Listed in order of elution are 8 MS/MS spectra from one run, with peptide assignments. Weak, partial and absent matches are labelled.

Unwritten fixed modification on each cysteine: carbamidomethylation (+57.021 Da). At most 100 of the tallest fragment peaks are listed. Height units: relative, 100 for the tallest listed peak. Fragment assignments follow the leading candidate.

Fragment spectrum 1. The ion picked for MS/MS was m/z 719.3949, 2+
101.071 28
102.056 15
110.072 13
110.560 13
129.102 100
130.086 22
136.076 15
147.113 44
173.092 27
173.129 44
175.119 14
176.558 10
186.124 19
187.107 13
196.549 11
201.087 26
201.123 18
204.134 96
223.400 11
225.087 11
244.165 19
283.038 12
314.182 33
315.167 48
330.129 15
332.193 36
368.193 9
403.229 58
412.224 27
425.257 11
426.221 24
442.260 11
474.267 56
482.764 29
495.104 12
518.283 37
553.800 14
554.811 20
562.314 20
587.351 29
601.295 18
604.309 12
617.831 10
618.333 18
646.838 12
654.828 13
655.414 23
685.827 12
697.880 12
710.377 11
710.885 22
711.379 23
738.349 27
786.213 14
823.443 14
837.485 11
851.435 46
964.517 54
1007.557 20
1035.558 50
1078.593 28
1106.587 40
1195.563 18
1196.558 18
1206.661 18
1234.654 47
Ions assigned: imm(Q) at 101.071 | imm(E) at 102.056 | imm(H) at 110.072 | y1-H2O+ at 129.102 | y1-NH3+ at 130.086 | y1+ at 147.113 | a2+ at 173.129 | y2-H2O+ at 186.124 | y2-NH3+ at 187.107 | b2+ at 201.123 | y2+ at 204.134 | y3-H2O+ at 314.182 | y3-NH3+ at 315.167 | y3+ at 332.193 | y4+ at 403.229 | b7++ at 426.221 | y5+ at 474.267 | b8++ at 482.764 | b9++ at 518.283 | b10++ at 553.800 | y10++ at 554.811 | y6+ at 587.351 | b5+ at 601.295 | b11++ at 617.831 | parent-NH3++ at 710.885 | b6+ at 738.349 | a7+ at 823.443 | b7+ at 851.435 | b8+ at 964.517 | a9+ at 1007.557 | b9+ at 1035.558 | a10+ at 1078.593 | b10+ at 1106.587 | a11+ at 1206.661 | b11+ at 1234.654
Peptide: TVEDRHILAAQGK 0.99

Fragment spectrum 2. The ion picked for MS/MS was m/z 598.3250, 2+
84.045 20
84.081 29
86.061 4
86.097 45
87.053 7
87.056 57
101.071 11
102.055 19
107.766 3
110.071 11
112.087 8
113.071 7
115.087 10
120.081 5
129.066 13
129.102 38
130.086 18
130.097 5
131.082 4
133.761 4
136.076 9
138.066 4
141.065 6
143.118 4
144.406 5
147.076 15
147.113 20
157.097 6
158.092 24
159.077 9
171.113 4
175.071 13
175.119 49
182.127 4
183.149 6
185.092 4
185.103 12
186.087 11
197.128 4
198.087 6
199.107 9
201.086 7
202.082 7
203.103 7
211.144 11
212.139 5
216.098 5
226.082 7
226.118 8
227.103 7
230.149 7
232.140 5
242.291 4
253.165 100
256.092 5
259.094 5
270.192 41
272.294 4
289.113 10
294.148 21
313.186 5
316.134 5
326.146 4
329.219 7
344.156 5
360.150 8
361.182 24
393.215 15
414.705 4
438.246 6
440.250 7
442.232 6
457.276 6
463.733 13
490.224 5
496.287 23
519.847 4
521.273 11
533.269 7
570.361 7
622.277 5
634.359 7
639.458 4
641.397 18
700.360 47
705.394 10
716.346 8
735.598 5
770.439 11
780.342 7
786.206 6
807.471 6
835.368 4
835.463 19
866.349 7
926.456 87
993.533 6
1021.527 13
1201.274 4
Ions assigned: imm(E-H2O) at 84.045 | imm(L/I) at 86.097 | imm(E) at 102.055 | imm(R-NH3) at 112.087 | y1-NH3+ at 158.092 | y1+ at 175.119 | b2-NH3+ at 253.165 | b2+ at 270.192 | y3-NH3+ at 344.156 | y3+ at 361.182 | y8++ at 463.733 | y4+ at 490.224 | b4+ at 496.287 | y9-NH3++ at 533.269 | y6+ at 700.360 | a7+ at 807.471 | b7+ at 835.463 | y8+ at 926.456 | a9+ at 993.533 | b9+ at 1021.527
Peptide: IRPEPLEGER 0.99
Further peaks fit a co-eluting peptide: SSNAEAIQVM(+15.99)K, charge 2, m/z 597.29; its peaks: y1+ at 147.113 | b2+ at 175.071 | b3+ at 289.113 | y2+ at 294.148 | b4+ at 360.150 | y3+ at 393.215 | y4+ at 521.273 | y5+ at 634.359 | y6+ at 705.394

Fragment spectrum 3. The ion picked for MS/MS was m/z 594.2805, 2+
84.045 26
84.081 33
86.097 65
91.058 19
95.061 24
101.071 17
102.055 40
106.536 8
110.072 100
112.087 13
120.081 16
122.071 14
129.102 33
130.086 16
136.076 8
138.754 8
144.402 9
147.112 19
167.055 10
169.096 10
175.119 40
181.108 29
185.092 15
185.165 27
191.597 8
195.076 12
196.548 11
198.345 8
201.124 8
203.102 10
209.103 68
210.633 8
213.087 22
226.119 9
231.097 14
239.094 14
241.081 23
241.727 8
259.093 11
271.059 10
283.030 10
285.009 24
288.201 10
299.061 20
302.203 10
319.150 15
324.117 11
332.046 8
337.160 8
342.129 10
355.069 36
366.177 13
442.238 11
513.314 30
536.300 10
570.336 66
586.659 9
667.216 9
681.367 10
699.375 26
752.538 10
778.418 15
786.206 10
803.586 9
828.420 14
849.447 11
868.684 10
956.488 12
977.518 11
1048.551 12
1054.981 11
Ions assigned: imm(E-H2O) at 84.045 | imm(L/I) at 86.097 | imm(Q) at 101.071 | a1+ at 102.055 | imm(R-NH3) at 112.087 | y1+ at 175.119 | a2+ at 203.102 | b2-H2O+ at 213.087 | b2+ at 231.097 | y2+ at 288.201 | b3-H2O+ at 342.129 | y4+ at 513.314 | y5+ at 570.336 | y6-H2O+ at 681.367 | y6+ at 699.375 | y7+ at 828.420
Peptide: ETEEEGPQLR 0.99

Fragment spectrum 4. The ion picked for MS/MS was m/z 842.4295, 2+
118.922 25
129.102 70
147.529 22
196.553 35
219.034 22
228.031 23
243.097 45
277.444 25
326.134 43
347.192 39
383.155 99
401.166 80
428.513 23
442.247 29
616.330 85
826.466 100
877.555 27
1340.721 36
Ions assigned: y1-H2O+ at 129.102 | b2+ at 243.097 | b3-H2O+ at 326.134 | y3+ at 347.192 | b4-H2O+ at 383.155 | b4+ at 401.166 | y6+ at 616.330 | y8+ at 826.466 | y15+ at 1340.721
Peptide: (+42.01)-AETGAGGSGKPLPTAAEK 0.90

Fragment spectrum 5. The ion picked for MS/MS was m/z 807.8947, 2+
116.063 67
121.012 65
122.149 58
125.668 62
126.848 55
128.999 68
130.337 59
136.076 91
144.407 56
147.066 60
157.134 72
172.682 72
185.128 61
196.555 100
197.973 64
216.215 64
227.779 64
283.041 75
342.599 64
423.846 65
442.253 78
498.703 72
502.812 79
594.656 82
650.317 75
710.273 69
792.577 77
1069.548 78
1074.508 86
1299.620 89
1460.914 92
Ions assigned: a2+ at 157.134 | b2+ at 185.128 | y14++ at 650.317 | y12+ at 1074.508 | y14+ at 1299.620
Peptide: AIMPQAAEEASGPSGAK 0.60

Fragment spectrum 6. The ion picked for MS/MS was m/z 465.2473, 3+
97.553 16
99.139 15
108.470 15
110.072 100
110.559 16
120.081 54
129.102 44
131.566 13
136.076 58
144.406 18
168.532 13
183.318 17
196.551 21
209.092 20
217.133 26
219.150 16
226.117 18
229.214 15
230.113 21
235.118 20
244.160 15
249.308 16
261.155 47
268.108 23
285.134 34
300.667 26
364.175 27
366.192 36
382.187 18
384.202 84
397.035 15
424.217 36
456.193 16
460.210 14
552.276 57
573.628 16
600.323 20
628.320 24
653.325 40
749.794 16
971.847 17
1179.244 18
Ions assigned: imm(H) at 110.072 | imm(F) at 120.081 | y1-H2O+ at 129.102 | imm(Y) at 136.076 | a2+ at 219.150 | int TGA at 230.113 | int HP at 235.118 | y2+ at 261.155 | int FH at 285.134 | b3-H2O+ at 366.192 | int FHP at 382.187 | b3+ at 384.202 | y3+ at 424.217 | y5+ at 552.276 | b5+ at 628.320 | y6+ at 653.325
Peptide: VFHPFITGAYNK 0.99

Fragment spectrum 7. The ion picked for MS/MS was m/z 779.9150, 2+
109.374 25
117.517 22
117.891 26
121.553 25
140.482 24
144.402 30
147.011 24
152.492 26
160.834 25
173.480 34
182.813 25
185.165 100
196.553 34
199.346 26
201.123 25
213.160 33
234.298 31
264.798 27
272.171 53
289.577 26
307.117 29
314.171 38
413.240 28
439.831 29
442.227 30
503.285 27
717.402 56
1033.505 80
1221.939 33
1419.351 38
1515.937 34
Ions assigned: a2+ at 185.165 | b2+ at 213.160 | y2+ at 272.171 | int LEA at 314.171 | b4+ at 413.240 | y6+ at 717.402 | y9+ at 1033.505
Peptide: VLEALSNDGQLFPR 0.90

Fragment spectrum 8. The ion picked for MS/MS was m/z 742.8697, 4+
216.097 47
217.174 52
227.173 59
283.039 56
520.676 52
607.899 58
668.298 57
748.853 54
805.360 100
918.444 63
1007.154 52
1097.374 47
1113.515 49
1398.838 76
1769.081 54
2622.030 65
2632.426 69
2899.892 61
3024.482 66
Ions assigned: b2+ at 227.173 | y5+ at 668.298 | y6+ at 805.360 | y7+ at 918.444
Peptide: IIQLGDVNGHSFEQGINEVLHQDSYR 0.60

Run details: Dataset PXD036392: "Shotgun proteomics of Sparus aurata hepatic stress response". Organism of origin: Sparus aurata. Conditions of this sample: material: liver; trial: hypoxia; time: 48 h. Digestion enzyme: trypsin. Instrument: Q Exactive.